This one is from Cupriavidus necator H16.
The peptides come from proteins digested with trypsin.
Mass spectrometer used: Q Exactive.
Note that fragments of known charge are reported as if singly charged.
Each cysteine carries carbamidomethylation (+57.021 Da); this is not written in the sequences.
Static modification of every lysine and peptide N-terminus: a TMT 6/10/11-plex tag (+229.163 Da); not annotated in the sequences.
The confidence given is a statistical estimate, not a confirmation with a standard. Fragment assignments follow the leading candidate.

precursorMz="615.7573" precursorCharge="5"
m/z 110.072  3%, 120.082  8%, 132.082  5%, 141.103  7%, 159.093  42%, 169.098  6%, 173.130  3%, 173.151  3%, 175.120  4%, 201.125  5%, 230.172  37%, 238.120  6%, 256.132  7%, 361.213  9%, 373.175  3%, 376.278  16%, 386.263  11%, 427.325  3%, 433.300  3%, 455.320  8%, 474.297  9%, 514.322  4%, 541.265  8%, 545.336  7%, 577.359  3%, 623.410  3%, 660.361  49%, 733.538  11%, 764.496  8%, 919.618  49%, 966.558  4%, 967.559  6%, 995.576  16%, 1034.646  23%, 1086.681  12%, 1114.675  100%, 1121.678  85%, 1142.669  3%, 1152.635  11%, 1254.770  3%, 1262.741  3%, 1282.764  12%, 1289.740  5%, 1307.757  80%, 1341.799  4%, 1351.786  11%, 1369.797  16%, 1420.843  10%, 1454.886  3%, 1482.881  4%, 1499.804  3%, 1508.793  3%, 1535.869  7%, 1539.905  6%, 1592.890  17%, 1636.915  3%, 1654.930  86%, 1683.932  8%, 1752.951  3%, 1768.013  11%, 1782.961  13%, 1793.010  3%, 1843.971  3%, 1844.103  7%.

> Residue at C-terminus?
The residue is lysine (K).

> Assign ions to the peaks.
376.278 [y1 +K], 733.538 [y2 +K], 919.618 [y3 +W], 1034.646 [y4 +D], 1121.678 [y5 +S], 1307.757 [y6 +W], 1420.843 [y7 +I], 1535.869 [y8 +D], 1592.890 [y9 +G], 1793.010 [y11 +SL], 361.213 [b1 +M], 474.297 [b2 +L], 545.336 [b3 +A], 660.361 [b4 +D], 1114.675 [b6 +PK], 1282.764 [b8 +PA], 1369.797 [b9 +S], 1482.881 [b10 +L], 1539.905 [b11 +G], 1654.930 [b12 +D], 1768.013 [b13 +I], 1289.740 [y6-H2O], 1351.786 [b9-H2O], 1636.915 [b12-H2O], 1086.681 [a6], 1254.770 [a8], 1341.799 [a9], 1454.886 [a10], 141.103 [int PA-CO], 169.098 [int PA], 173.130 [int SL-CO], 201.125 [int SL], 238.120 [int PAS-H2O], 256.132 [int PAS], 373.175 [int SLGD], 427.325 [int PK-CO], 455.320 [int PK], 541.265 [int PASLGD], 623.410 [int PKPA], 159.093 [immonium W], 230.172 [intact tag]

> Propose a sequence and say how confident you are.
1. MLADPKPASLGDIWSDWKK | very high

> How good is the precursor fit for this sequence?
Since the calculated m/z is 615.7562, the error works out to +1.8 ppm.

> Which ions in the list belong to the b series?
b1, b2, b3, b4, b6, b8, b9, b10, b11, b12 and b13.

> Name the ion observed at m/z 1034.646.
m/z 1034.646: y4, the last 4 residues (DWKK), charge 1+.

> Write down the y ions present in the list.
y1, y2, y3, y4, y5, y6, y7, y8, y9 and y11.